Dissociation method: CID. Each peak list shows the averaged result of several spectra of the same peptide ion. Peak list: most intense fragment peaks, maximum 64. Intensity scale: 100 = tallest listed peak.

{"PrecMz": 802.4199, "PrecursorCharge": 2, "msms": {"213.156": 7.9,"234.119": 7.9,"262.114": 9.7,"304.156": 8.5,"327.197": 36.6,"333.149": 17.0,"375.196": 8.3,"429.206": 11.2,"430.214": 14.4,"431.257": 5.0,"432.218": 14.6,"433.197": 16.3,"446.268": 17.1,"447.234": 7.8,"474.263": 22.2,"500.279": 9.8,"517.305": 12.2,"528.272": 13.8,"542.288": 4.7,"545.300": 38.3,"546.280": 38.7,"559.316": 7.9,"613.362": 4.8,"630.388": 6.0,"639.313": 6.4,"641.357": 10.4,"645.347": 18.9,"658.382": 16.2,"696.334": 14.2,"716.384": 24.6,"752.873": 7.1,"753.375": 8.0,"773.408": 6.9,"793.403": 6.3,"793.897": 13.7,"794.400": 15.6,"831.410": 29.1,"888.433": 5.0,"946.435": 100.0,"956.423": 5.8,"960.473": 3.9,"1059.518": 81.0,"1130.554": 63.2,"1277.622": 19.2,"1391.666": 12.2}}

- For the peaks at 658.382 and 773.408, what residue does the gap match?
  Gap: 115.026 | Match: aspartate (D) | Residue mass: 115.027

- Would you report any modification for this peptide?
  No, there is none to report.

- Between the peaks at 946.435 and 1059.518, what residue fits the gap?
  A gap of 113.083 fits leucine or isoleucine (L/I), residue mass 113.084.

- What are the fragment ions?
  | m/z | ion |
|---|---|
| 304.156 | y2 |
| 433.197 | y3 |
| 546.280 | y4 |
| 645.347 | y5 |
| 716.384 | y6 |
| 831.410 | y7 |
| 946.435 | y8 |
| 1059.518 | y9 |
| 1130.554 | y10 |
| 1277.622 | y11 |
| 639.313 | y11++ |
| 1391.666 | y12 |
| 696.334 | y12++ |
| 752.873 | y13++ |
| 213.156 | b2 |
| 327.197 | b3 |
| 474.263 | b4 |
| 545.300 | b5 |
| 658.382 | b6 |
| 773.408 | b7 |
| 888.433 | b8 |
| 528.272 | b5-NH3 |
| 641.357 | b6-NH3 |
| 446.268 | a4 |
| 517.305 | a5 |
| 630.388 | a6 |
| 793.403 | p-H2O++ |
| 793.897 | p-NH3++ |
| 234.119 | int NF-CO |
| 262.114 | int NF |
| 333.149 | int NFA |
| 375.196 | int LNF |
| 753.375 | y13++ iso1 |
| 794.400 | p-NH3++ iso1 |

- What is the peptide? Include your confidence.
  VLNFAIDDAVLEER
Confidence in the match: very high
Runners-up: none

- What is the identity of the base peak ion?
  The m/z 946.435 peak is y8, meaning the last 8 residues (DDAVLEER), charge 1+.

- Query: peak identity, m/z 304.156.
  m/z 304.156 is identified as y2, representing the last 2 residues (ER), charge 1+.